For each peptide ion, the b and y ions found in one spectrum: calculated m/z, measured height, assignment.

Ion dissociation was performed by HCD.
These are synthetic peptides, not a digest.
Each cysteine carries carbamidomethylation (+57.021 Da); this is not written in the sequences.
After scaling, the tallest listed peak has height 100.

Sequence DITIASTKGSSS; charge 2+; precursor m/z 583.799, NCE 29
106.050 = 4% = y1
193.082 = 6% = y2
229.118 = 34% = b2
330.166 = 48% = b3
419.219 = 1% = y9^2
443.250 = 7% = b4
465.230 = 10% = y5
469.743 = 4% = y10^2
514.287 = 6% = b5
531.277 = 1% = b11^2
566.278 = 15% = y6
653.310 = 44% = y7
724.347 = 100% = y8
837.431 = 22% = y9
938.479 = 25% = y10
974.515 = 3% = b10

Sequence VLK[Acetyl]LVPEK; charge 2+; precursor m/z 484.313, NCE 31
147.113 = 9% = y1
213.160 = 12% = b2
276.155 = 4% = y2
373.208 = 100% = y3
378.237 = 11% = y6^2
383.265 = 34% = b3
411.260 = 1% = b7^2
434.779 = 17% = y7^2
472.277 = 19% = y4
496.349 = 10% = b4
585.361 = 21% = y5
595.418 = 2% = b5
755.466 = 44% = y6
868.550 = 11% = y7

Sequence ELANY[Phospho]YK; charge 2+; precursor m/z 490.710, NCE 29
147.113 = 18% = y1
243.134 = 10% = b2
310.176 = 18% = y2
334.128 = 1% = y4^2
369.647 = 11% = y5^2
426.189 = 3% = y6^2
553.206 = 42% = y3
667.249 = 61% = y4
738.286 = 100% = y5
851.370 = 4% = y6

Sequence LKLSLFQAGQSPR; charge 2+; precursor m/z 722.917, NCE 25
175.119 = 4% = y1
242.186 = 65% = b2
272.172 = 15% = y2
355.270 = 29% = b3
359.204 = 24% = y3
372.193 = 1% = y7^2
442.302 = 18% = b4
487.262 = 6% = y4
544.284 = 38% = y5
555.386 = 31% = b5
602.328 = 11% = y11^2
615.321 = 41% = y6
666.375 = 45% = y12^2
702.455 = 20% = b6
743.379 = 58% = y7
830.513 = 17% = b7
890.448 = 89% = y8
901.551 = 16% = b8
958.572 = 4% = b9
1003.532 = 30% = y9
1086.631 = 13% = b10
1090.564 = 88% = y10
1173.663 = 9% = b11
1203.648 = 100% = y11

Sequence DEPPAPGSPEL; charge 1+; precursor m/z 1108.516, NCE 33
245.077 = 5% = b2
261.145 = 2% = y2
342.130 = 5% = b3
358.197 = 57% = y3
439.182 = 7% = b4
445.229 = 10% = y4
502.251 = 1% = y5
510.219 = 5% = b5
599.304 = 100% = y6
607.272 = 1% = b6
670.341 = 7% = y7
751.326 = 9% = b8
767.393 = 7% = y8
864.446 = 74% = y9

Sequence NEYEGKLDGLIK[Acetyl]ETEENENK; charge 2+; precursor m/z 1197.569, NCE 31
147.113 = 21% = y1
244.093 = 100% = b2
261.156 = 52% = y2
390.198 = 11% = y3
407.156 = 59% = b3
504.241 = 43% = y4
536.199 = 29% = b4
593.220 = 9% = b5
633.284 = 43% = y5
721.315 = 9% = b6
762.326 = 26% = y6
834.399 = 40% = b7
863.374 = 44% = y7
901.463 = 6% = y15^2
949.426 = 50% = b8
992.417 = 48% = y8
994.495 = 7% = y17^2
1119.532 = 20% = b10
1162.522 = 66% = y9
1232.616 = 11% = b11
1275.606 = 33% = y10
1402.721 = 8% = b12
1445.712 = 34% = y12
1560.739 = 31% = y13
1673.823 = 16% = y14

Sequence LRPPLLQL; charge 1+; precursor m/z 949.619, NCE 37
260.160 = 4% = y2
270.192 = 17% = b2
367.245 = 3% = b3
373.245 = 4% = y3
577.382 = 5% = b5
583.381 = 14% = y5
680.434 = 100% = y6
690.466 = 7% = b6
818.525 = 4% = b7
836.535 = 96% = y7

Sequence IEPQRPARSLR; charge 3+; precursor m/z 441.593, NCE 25
175.119 = 4% = y1
243.134 = 21% = b2
350.217 = 5% = y6^2
375.235 = 3% = y3
428.267 = 1% = y7^2
474.772 = 1% = b8^2
492.297 = 3% = y8^2
518.288 = 1% = b9^2
540.823 = 100% = y9^2
574.830 = 4% = b10^2
605.344 = 12% = y10^2

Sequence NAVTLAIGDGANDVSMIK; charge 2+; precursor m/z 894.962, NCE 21
147.113 = 8% = y1
186.087 = 5% = b2
260.197 = 6% = y2
285.156 = 18% = b3
386.203 = 12% = b4
391.237 = 3% = y3
478.269 = 15% = y4
499.287 = 8% = b5
570.325 = 38% = b6
577.338 = 2% = y5
645.822 = 1% = y13^2
683.409 = 26% = b7
692.365 = 2% = y6
702.364 = 2% = y14^2
740.430 = 6% = b8
752.887 = 8% = y15^2
802.422 = 7% = y16^2
806.408 = 8% = y7
855.457 = 6% = b9
877.445 = 6% = y8
912.479 = 3% = b10
934.466 = 17% = y9
983.516 = 4% = b11
1049.493 = 21% = y10
1097.559 = 1% = b12
1106.515 = 100% = y11
1219.599 = 45% = y12
1290.636 = 36% = y13
1311.654 = 7% = b14
1398.686 = 2% = b15
1403.720 = 11% = y14
1504.768 = 21% = y15
1529.726 = 2% = b16
1642.811 = 5% = b17

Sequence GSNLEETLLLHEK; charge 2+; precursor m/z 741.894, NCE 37
145.061 = 10% = b2
147.113 = 7% = y1
259.104 = 38% = b3
276.155 = 20% = y2
372.188 = 13% = b4
413.214 = 100% = y3
501.230 = 3% = b5
526.298 = 45% = y4
639.382 = 26% = y5
752.466 = 16% = y6
853.514 = 27% = y7
982.557 = 31% = y8
1111.599 = 31% = y9
1224.683 = 7% = y10

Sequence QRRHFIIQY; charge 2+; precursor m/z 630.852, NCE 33
182.081 = 22% = y1
285.167 = 8% = b2
289.667 = 6% = b4^2
310.140 = 33% = y2
363.201 = 11% = b5^2
419.743 = 45% = b6^2
423.224 = 9% = y3
441.268 = 20% = b3
476.285 = 61% = b7^2
540.315 = 100% = b8^2
578.327 = 7% = b4
820.435 = 17% = y6
976.536 = 17% = y7